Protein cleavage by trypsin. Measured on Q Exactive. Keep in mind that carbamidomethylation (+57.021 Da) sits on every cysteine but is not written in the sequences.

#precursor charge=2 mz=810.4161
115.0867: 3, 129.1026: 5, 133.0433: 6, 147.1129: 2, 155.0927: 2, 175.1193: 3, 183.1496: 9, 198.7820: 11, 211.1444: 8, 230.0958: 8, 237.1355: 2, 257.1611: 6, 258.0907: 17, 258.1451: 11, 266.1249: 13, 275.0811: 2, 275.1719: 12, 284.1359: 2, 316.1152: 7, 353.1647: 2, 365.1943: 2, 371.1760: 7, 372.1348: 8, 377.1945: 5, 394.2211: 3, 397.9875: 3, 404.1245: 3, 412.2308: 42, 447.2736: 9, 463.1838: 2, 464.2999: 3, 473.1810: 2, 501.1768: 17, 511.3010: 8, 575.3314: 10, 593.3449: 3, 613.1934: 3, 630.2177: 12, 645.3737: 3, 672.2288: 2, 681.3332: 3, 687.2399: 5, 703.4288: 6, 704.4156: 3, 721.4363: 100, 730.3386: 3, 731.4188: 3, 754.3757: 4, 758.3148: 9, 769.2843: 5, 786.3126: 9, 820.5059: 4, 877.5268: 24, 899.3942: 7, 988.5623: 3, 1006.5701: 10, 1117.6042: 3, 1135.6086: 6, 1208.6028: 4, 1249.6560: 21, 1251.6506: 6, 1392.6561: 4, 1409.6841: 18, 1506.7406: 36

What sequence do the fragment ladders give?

The neutral mass calculated from the precursor m/z 810.4161 and charge 2+ is 1618.818 Da.

y ladder (C-terminus first), start = water + proton (19.018):
y1 147.1129: +128.0951 = K
y2 275.1719: +128.0590 = Q
y3 412.2308: +137.0589 = H
y4 511.3010: +99.0702 = V
y6 721.4363: +210.1353 = possibly L/I + P
y7 820.5059: +99.0696 = V
y8 877.5268: +57.0209 = G
y9 1006.5701: +129.0433 = E
y10 1135.6086: +129.0385 = E
y11 1249.6560: +114.0474 = N
y12 1409.6841: +160.0281 = C(+57.02)
y13 1506.7406: +97.0565 = P
Taking the last y ion from MH+ leaves 113.08 = L/I

b series read N-terminus first; origin at a proton (1.007):
b2 211.1444: +210.1371 = possibly L/I + P
b3 371.1760: +160.0316 = C(+57.02)
b? 899.3942: +528.2182 = residues left unassigned
b? 1208.6028: +309.2086 = residues left unassigned
End of the b ladder to MH+ - H2O: 393.21 = residues left unassigned

Putting the steps together: LPCNEEGV[210.1353 Da]VHQK. This is not a full sequence. L stands for leucine or isoleucine, which have the same mass.

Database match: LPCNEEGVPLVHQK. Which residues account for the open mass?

The gap of 210.1353 is PL, calculated 210.137.
Total: 1618.814 Da calculated, 1618.818 Da from the precursor.

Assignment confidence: 99%
Assigned peaks: y6 (721.4363), y3 (412.2308), y13 (1506.7406), y8 (877.5268), y11 (1249.6560), y12 (1409.6841), internal-PC (258.0907), internal-PCNE (501.1768), internal-HQ (266.1249), internal-PCNEE (630.2177), y2 (275.1719), y2-NH3 (258.1451), y9 (1006.5701), internal-PLVHQ (575.3314), a2 (183.1496), internal-PLVH (447.2736), b2 (211.1444), internal-PCN (372.1348), y4 (511.3010), internal-PC-CO (230.0958), internal-EEG (316.1152), b3 (371.1760), b8 (899.3942), imm. C(cam) (133.0433), y10 (1135.6086), y2-H2O (257.1611), internal-PCNEEG (687.2399), y1-H2O (129.1026), y12-NH3 (1392.6561), y7 (820.5059), b11 (1208.6028), y10-H2O (1117.6042), internal-CNE (404.1245), y9-H2O (988.5623), y6-NH3 (704.4156), y3-H2O (394.2211), b3-H2O (353.1647), internal-VH (237.1355), internal-CN (275.0811), y1 (147.1129), internal-VHQ (365.1943)